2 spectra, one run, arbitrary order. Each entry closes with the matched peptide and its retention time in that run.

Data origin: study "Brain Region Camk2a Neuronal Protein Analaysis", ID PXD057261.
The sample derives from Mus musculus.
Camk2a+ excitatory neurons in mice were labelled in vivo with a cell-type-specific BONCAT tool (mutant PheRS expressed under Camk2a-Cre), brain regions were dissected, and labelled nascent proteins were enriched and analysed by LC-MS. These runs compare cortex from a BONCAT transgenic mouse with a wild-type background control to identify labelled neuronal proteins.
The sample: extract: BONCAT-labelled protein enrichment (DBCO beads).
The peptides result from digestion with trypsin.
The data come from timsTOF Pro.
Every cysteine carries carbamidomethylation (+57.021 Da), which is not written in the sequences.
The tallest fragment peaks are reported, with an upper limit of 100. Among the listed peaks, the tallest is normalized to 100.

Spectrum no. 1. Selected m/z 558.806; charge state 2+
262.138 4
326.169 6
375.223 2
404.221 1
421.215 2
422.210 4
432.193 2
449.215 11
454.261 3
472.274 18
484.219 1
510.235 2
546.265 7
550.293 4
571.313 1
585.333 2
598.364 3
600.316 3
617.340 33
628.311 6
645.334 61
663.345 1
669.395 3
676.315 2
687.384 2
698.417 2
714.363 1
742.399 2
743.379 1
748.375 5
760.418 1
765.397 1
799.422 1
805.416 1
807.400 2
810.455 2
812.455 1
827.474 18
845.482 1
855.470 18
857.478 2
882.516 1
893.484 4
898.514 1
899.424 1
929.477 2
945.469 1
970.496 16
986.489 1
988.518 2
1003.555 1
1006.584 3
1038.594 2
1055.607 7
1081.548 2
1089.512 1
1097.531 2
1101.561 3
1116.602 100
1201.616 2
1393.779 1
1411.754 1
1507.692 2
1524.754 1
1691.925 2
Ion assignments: 262.138 [y2], 326.169 [internal EPV], 375.223 [y3], 421.215 [a3], 449.215 [b3], 454.261 [y4-H2O], 472.274 [y4], 546.265 [b4], 550.293 [p-NH3^2], 617.340 [a5], 628.311 [b5-NH3], 645.334 [b5], 827.474 [a7], 855.470 [b7], 970.496 [b8], 1116.602 [p]
Likeliest peptide: RYEPVPLDK
Reliability: 99%
Elution time: 10.7 minutes

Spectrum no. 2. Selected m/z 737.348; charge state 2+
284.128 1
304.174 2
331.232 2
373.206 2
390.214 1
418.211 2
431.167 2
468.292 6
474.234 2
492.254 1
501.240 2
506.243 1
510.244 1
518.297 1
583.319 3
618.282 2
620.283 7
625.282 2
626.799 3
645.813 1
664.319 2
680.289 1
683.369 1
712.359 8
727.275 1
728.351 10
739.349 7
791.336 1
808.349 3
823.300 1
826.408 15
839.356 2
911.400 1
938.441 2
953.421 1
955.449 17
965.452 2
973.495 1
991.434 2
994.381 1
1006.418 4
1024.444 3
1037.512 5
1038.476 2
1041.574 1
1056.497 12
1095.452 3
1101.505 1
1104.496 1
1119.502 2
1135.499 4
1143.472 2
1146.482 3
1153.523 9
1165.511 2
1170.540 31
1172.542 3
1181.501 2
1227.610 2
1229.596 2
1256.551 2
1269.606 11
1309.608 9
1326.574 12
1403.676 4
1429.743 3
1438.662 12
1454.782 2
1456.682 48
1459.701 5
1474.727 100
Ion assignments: 331.232 [y3], 390.214 [a4], 418.211 [b4], 468.292 [y4], 501.240 [b5-H2O], 583.319 [y5], 626.799 [y11-NH3^2], 712.359 [y6], 728.351 [p-H2O^2], 826.408 [y7], 955.449 [y8], 1006.418 [b9], 1038.476 [y9-H2O], 1056.497 [y9], 1143.472 [b10], 1153.523 [y10-NH3], 1170.540 [y10], 1256.551 [b11], 1269.606 [y11], 1309.608 [y12-NH3]
Likeliest peptide: FGVNTENEDHLAK
Reliability: 99%
Elution time: 10.6 minutes